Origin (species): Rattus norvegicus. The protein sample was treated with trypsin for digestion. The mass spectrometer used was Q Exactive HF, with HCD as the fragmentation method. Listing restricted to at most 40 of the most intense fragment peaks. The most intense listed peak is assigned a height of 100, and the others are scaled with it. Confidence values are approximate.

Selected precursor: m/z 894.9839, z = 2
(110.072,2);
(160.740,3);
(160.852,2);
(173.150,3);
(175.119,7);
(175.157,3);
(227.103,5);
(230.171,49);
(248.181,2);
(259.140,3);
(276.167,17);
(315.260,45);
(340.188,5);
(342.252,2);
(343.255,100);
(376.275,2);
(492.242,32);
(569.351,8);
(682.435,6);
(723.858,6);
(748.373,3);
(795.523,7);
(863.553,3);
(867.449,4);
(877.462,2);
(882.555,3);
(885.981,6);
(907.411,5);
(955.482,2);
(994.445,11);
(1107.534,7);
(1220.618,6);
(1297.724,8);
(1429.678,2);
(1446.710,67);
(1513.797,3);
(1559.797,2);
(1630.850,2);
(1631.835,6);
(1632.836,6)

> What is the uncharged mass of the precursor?
It comes to 1787.953 Da, via (m/z − 1.00728) × 2.

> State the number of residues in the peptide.
It has 15 residues.

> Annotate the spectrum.
175.119 [y1 +R], 276.167 [y2 +T], 492.242 [y4 +SE], 907.411 [y9], 994.445 [y10 +S], 1107.534 [y11 +L], 1220.618 [y12 +L], 1446.710 [y14 +PE], 723.858 [y14^2+], 343.255 [b1 +[TMT6plex]-I], 569.351 [b3 +PE], 682.435 [b4 +L], 795.523 [b5 +L], 882.555 [b6 +S], 1297.724 [b11], 1513.797 [b13 +SE], 259.140 [y2-NH3], 1429.678 [y14-NH3], 315.260 [a1], 885.981 [p-H2O^2+], 227.103 [internal-PE], 340.188 [internal-PEL], 230.171 [whole tag]

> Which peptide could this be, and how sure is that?
  [TMT6plex]-IPELLSGGSVDSETR (0.99)

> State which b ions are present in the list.
b1, b3, b4, b5, b6, b11 and b13.

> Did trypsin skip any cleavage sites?
Zero.